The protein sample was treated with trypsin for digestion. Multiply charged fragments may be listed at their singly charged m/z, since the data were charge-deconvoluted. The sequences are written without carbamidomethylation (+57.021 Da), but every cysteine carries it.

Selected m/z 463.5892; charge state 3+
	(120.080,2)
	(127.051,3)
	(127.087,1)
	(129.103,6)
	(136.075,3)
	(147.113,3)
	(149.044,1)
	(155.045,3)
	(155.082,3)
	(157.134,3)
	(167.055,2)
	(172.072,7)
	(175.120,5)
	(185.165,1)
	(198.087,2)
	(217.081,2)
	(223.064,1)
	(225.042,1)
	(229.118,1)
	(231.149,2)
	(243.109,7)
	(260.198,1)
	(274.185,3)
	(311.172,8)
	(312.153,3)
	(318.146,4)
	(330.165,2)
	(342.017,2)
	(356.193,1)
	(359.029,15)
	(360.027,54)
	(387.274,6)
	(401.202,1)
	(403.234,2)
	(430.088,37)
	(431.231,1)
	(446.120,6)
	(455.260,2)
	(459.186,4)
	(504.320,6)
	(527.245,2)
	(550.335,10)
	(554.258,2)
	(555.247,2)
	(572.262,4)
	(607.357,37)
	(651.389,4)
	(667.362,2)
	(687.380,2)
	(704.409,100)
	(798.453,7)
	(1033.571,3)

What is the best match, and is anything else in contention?
GNAIDTLPGYIVR (confidence 0.99)

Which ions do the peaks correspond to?
127.087 internal-PG-CO; 136.075 Y immonium; 155.045 b2-NH3; 155.082 internal-PG; 172.072 b2; 175.120 y1; 217.081 internal-DT; 229.118 internal-ID; 243.109 b3; 274.185 y2; 312.153 internal-IDT-H2O; 318.146 internal-PGY; 330.165 internal-IDT; 356.193 b4; 387.274 y3; 401.202 internal-AIDT; 431.231 internal-LPGY; 550.335 y4; 554.258 b6-H2O; 555.247 b6-NH3; 572.262 b6; 607.357 y5; 687.380 y6-NH3; 704.409 y6; 1033.571 y9